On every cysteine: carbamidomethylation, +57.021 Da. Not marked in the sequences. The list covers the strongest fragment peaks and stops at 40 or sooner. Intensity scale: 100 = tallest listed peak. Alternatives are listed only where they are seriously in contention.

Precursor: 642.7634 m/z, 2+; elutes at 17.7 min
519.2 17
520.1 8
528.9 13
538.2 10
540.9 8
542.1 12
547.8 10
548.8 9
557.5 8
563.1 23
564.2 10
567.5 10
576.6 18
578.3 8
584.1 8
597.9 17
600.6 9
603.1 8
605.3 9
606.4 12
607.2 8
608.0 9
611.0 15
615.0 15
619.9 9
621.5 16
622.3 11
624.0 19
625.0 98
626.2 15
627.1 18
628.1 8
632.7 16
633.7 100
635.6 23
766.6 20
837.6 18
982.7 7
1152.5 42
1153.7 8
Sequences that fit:
1. MGQMAMGGAM(+15.99)GIN	0.98
Mods: oxidation on M10; Chemical formula: C49H85N15O17S4; Calculated monoisotopic mass: 1283.5131 Da; Cleavages seen: 6 of 12; Neutral mass: 1283.512 Da; Termini: one end was not made by the enzyme
Ions assigned: {"y6": 578.3, "y7": 635.6, "y8": 766.6, "y9": 837.6, "b5": 519.2, "b10": 982.7, "b12": 1152.5, "prec-H2O^2": 633.7, "b5 iso1": 520.1}

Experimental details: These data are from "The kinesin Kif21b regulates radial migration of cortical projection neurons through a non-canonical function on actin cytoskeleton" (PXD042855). Organism of origin: Mus musculus. Kif21b or control IgG immunoprecipitation from E18 cortex lysate, TCA precipitation, reduction/alkylation, Lys-C/trypsin digestion, C18 desalting; nano-LC C18 90 min gradient, positive DDA top20 CID, injected in triplicate. Experimental condition: material: brain cortex; time: embryonic day 18. Digestion: trypsin. Peptides were fragmented with CID and the spectra were recorded on Orbitrap Exploris 480. Low-resolution MS/MS; allow 0.5 m/z on fragment masses.